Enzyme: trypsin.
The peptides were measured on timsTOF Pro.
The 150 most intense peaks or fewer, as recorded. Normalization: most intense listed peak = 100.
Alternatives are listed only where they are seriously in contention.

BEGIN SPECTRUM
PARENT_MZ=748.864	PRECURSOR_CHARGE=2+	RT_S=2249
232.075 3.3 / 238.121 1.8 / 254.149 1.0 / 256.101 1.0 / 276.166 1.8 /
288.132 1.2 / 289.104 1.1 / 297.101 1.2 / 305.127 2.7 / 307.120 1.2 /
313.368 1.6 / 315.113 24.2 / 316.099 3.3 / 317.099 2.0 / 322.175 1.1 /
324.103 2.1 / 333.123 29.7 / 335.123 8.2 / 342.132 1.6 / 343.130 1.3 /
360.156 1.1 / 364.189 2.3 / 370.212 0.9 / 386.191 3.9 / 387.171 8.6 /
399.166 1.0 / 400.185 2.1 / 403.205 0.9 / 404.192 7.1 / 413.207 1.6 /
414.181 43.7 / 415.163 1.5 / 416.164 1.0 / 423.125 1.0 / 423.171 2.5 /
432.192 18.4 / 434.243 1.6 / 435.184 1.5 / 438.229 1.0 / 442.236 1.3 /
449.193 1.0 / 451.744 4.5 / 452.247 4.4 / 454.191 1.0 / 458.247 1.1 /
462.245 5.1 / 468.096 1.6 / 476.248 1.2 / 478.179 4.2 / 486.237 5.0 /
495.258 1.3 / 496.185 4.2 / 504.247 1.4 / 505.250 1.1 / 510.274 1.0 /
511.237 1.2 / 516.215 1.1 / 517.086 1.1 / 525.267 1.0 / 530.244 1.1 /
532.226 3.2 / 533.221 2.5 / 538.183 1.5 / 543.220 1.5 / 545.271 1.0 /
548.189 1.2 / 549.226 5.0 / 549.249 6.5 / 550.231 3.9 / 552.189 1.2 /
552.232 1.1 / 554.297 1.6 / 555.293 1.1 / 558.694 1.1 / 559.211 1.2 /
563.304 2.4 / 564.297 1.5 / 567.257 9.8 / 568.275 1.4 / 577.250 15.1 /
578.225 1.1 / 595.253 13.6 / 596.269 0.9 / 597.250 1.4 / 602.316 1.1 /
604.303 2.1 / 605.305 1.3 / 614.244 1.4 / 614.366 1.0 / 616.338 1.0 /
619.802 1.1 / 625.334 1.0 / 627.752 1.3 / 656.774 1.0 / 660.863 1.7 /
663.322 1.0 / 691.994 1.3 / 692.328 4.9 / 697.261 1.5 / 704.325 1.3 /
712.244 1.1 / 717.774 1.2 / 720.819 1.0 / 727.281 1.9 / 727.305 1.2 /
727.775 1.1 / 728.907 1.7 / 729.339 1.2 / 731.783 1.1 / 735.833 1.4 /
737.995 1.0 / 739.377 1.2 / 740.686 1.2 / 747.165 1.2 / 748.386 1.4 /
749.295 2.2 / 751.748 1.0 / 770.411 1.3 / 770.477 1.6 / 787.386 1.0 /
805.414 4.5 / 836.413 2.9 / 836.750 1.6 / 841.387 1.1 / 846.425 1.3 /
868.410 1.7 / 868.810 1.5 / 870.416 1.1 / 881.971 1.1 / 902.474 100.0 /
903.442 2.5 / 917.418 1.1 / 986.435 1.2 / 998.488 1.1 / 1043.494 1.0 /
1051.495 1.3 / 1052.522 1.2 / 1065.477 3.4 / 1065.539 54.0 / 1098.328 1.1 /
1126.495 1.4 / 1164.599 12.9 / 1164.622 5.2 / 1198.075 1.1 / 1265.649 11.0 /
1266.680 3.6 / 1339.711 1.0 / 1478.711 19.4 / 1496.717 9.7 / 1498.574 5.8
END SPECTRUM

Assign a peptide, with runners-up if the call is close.
C(cam)ATVYPIETWTR 99%

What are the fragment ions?
y2+ = 276.17; y3+ = 462.25; y4+ = 563.30; y5+ = 692.33; y6+ = 805.41; y7+ = 902.47; y7++ = 451.74; y8+ = 1065.54; y9+ = 1164.60; y10+ = 1265.65; b2+ = 232.08; b3+ = 333.12; b4+ = 432.19; b5+ = 595.25; b3-H2O+ = 315.11; b4-H2O+ = 414.18; b5-H2O+ = 577.25; b7-H2O+ = 787.39; a3+ = 305.13; a5+ = 567.26; parent+ = 1496.72; int. TW = 288.13; int. TVY = 364.19; y7++ isotope = 452.25